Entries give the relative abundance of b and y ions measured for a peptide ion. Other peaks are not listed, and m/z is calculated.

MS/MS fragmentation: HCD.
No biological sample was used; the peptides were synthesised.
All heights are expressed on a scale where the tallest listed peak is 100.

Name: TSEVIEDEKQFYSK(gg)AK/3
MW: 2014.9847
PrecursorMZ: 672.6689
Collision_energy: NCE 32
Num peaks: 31
147.113 14 y1
189.087 66 b2
218.150 24 y2
318.130 61 b3
355.695 1 y5²⁺
417.198 26 b4
429.229 4 y6²⁺
460.288 24 y3
530.282 4 b5
547.320 64 y4
557.306 15 y8²⁺
621.828 20 y9²⁺
679.341 27 y10²⁺
710.383 66 y5
735.343 27 b12²⁺
743.862 58 y11²⁺
800.404 100 y12²⁺
849.938 53 y13²⁺
857.452 81 y6
914.460 43 y14²⁺
935.447 2 b15²⁺
957.976 18 y15²⁺
985.510 52 y7
1031.489 2 b9
1113.605 21 y8
1159.548 4 b10
1242.648 10 y9
1357.675 14 y10
1469.679 2 b12
1486.717 13 y11
1599.801 3 y12

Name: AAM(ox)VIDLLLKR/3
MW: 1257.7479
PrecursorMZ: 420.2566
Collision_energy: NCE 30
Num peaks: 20
143.081 43 b2
175.119 29 y1
208.653 6 y3²⁺
265.195 11 y4²⁺
290.117 21 b3
303.214 23 y2
321.737 38 y5²⁺
379.250 17 y6²⁺
389.185 7 b4
416.298 66 y3
435.792 54 y7²⁺
485.326 49 y8²⁺
529.382 41 y4
558.844 29 y9²⁺
594.363 6 y10²⁺
617.296 4 b6
642.466 39 y5
757.493 100 y6
870.577 62 y7
969.646 14 y8

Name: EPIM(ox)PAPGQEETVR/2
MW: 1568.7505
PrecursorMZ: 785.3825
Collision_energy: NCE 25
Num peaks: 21
175.119 4 y1
274.187 1 y2
340.187 2 b3
375.235 3 y3
458.230 5 y8²⁺
487.222 14 b4
493.749 1 y9²⁺
504.278 3 y4
542.275 20 y10²⁺
615.793 26 y11²⁺
633.320 3 y5
655.312 4 b6
672.335 5 y12²⁺
720.861 5 y13²⁺
761.379 1 y6
818.400 3 y7
915.453 87 y8
986.490 5 y9
1083.543 100 y10
1230.578 7 y11
1343.662 2 y12

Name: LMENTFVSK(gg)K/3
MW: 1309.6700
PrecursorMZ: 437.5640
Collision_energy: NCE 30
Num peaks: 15
147.113 7 y1
245.132 12 b2
288.179 3 y4²⁺
374.174 7 b3
389.251 23 y2
412.237 3 y6²⁺
476.283 100 y3
488.217 5 b4
533.780 3 y8²⁺
575.351 92 y4
589.265 23 b5
722.420 23 y5
736.333 3 b6
823.467 11 y6
937.510 6 y7

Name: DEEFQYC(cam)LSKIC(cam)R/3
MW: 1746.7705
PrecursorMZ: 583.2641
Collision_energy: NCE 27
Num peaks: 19
175.119 4 y1
245.077 62 b2
332.184 3 y5²⁺
335.150 4 y2
374.119 24 b3
388.726 3 y6²⁺
448.234 5 y3
468.741 14 y7²⁺
521.188 2 b4
550.273 52 y8²⁺
576.329 4 y4
614.302 47 y9²⁺
663.361 10 y5
687.836 97 y10²⁺
752.358 100 y11²⁺
776.445 6 y6
816.879 2 y12²⁺
936.475 6 y7
1099.539 6 y8

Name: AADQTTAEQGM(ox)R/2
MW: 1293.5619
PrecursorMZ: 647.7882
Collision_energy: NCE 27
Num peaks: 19
143.081 19 b2
175.119 12 y1
258.108 22 b3
322.154 6 y2
379.176 33 y3
386.167 24 b4
487.215 24 b5
507.234 41 y4
519.238 13 y9²⁺
576.751 16 y10²⁺
588.262 8 b6
612.270 6 y11²⁺
636.277 53 y5
659.299 6 b7
707.314 57 y6
788.342 6 b8
808.362 100 y7
909.409 88 y8
1037.468 14 y9

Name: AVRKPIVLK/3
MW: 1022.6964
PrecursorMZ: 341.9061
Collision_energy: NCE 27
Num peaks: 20
147.113 70 y1
171.113 13 b2
180.136 2 y3²⁺
228.158 5 b4²⁺
260.197 54 y2
276.684 21 b5²⁺
285.205 67 y5²⁺
327.214 13 b3
333.227 26 b6²⁺
359.265 60 y3
382.761 37 b7²⁺
427.303 29 y7²⁺
439.303 17 b8²⁺
455.309 100 b4
472.349 33 y4
476.837 28 y8²⁺
552.362 4 b5
569.402 24 y5
665.446 24 b6
764.514 15 b7